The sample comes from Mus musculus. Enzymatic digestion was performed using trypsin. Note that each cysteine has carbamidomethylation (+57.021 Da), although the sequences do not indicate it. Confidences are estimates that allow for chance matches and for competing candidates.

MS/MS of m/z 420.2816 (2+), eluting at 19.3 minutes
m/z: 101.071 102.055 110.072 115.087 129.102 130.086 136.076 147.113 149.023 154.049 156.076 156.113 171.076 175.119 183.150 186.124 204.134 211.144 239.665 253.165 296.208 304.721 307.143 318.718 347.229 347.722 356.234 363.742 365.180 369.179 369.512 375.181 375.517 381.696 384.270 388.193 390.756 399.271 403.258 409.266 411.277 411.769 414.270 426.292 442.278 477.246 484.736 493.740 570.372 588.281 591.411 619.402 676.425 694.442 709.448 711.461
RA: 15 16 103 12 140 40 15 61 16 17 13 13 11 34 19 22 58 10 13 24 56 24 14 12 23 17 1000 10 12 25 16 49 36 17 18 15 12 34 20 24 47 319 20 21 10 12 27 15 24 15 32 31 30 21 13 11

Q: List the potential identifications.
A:
  LRRPIGK | 98%

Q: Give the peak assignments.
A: y1 147.113, y2 204.134, y4 414.270, y5 570.372, y6 2+ 363.742, b3 426.292, b5 2+ 318.718, b6 2+ 347.229, y1-H2O 129.102, y1-NH3 130.086, y2-H2O 186.124, y6-NH3 709.448, b2-NH3 253.165, b3-NH3 409.266, b5-NH3 619.402, b6-NH3 676.425, precursor-H2O 2+ 411.277, precursor-NH3 2+ 411.769

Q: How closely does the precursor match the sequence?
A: Calc. m/z 420.2823, error -1.7 ppm.

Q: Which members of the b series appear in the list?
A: b3, b5 and b6.

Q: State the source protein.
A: ATP-binding cassette sub-family D member 3 (Abcd3, P55096), residues 247 to 253.